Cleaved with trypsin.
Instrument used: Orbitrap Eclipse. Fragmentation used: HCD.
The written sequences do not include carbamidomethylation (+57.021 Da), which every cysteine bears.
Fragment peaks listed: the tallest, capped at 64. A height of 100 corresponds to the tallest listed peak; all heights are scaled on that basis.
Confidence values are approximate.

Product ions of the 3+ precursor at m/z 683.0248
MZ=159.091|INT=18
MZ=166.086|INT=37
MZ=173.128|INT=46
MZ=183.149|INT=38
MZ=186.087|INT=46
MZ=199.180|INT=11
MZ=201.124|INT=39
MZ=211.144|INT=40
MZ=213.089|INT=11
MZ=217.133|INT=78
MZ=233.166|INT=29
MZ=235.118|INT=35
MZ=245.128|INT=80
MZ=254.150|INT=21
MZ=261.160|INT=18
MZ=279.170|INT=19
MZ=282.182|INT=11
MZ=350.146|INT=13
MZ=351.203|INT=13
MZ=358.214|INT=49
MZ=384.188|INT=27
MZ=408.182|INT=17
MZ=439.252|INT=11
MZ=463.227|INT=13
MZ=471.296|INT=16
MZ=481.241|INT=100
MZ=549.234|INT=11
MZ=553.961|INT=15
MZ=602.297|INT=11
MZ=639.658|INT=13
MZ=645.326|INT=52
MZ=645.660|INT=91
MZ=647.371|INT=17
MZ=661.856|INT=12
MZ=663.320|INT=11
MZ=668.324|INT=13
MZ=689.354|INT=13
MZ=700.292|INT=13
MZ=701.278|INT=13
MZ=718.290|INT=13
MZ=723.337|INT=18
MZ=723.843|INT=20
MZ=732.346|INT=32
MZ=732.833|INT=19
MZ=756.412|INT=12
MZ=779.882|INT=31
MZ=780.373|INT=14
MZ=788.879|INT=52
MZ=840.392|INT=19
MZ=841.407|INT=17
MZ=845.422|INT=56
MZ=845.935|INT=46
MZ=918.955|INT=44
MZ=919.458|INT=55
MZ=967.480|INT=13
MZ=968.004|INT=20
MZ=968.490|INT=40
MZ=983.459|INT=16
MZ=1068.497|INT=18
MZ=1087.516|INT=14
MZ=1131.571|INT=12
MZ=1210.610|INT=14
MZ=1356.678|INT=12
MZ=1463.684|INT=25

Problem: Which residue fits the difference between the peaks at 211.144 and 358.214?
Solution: Observed 147.070, residue mass 147.068, matched to phenylalanine (F).

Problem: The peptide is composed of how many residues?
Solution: 18 residues in total.

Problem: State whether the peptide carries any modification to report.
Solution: No modifications to list.

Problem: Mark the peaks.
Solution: 384.188 y(3)+, 481.241 y(4)+, 840.392 y(7)+, 968.490 y(8)+, 1463.684 y(13)+, 732.346 y(13)++, 788.879 y(14)++, 845.422 y(15)++, 918.955 y(16)++, 967.480 y(17)++, 645.326 y(17)+++, 211.144 b(2)+, 358.214 b(3)+, 471.296 b(4)+, 661.856 b(12)++, 463.227 y(4)-H2O+, 723.337 y(13)-H2O++, 723.843 y(13)-NH3++, 779.882 y(14)-H2O++, 780.373 y(14)-NH3++, 183.149 a(2)+, 350.146 internal-PHD, 645.660 y(17)+++ M+1, 919.458 y(16)++ M+1

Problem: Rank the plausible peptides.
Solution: IPFLLSGTSYKDLMPHDL, probability 0.99